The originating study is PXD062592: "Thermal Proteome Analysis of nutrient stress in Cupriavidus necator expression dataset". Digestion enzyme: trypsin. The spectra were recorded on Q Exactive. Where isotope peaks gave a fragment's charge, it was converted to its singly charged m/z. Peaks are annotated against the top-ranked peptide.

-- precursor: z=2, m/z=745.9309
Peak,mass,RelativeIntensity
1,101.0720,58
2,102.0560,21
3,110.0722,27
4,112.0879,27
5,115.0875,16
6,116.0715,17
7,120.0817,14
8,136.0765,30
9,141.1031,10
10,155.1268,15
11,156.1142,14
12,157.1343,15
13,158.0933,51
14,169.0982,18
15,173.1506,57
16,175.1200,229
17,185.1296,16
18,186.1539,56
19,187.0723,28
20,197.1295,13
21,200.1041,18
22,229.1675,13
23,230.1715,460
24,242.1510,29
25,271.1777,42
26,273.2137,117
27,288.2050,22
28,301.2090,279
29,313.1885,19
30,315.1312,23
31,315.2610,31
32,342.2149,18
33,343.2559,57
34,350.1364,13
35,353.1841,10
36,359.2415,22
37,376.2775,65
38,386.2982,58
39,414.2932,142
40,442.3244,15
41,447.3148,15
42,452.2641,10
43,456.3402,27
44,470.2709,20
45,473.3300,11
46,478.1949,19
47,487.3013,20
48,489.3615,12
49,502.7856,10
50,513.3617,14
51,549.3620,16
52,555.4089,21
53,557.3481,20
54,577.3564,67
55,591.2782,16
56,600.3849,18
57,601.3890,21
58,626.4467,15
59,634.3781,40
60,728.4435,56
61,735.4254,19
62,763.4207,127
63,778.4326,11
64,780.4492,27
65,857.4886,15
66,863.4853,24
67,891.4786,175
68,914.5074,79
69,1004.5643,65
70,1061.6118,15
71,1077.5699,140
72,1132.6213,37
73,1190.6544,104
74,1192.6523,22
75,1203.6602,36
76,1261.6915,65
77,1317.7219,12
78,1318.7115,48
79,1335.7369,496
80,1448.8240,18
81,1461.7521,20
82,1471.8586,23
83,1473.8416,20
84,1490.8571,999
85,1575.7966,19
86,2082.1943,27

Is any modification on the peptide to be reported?
Modified: yes (a TMT 6/10/11-plex tag on the N-terminus).

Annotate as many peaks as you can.
175.1200 [y1], 288.2050 [y2], 359.2415 [y3], 487.3013 [y4], 600.3849 [y5], 728.4435 [y6], 857.4886 [y7], 914.5074 [y8], 1077.5699 [y9], 1190.6544 [y10], 301.2090 [b1], 414.2932 [b2], 577.3564 [b3], 634.3781 [b4], 763.4207 [b5], 891.4786 [b6], 1004.5643 [b7], 1132.6213 [b8], 1203.6602 [b9], 158.0933 [y1-17], 271.1777 [y2-17], 342.2149 [y3-17], 470.2709 [y4-17], 273.2137 [a1], 386.2982 [a2], 549.3620 [a3], 735.4254 [a5], 863.4853 [a6], 1490.8571 [parent], 313.1885 [IQA internal], 315.1312 [GEQ internal], 350.1364 [YGE internal], 478.1949 [YGEQ internal], 101.0720 [Imm-Q], 102.0560 [Imm-E], 112.0879 [Imm-R-17], 136.0765 [Imm-Y], 230.1715 [tag ion]

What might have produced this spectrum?
[TMT6plex]-AIYGEQIQALR 0.99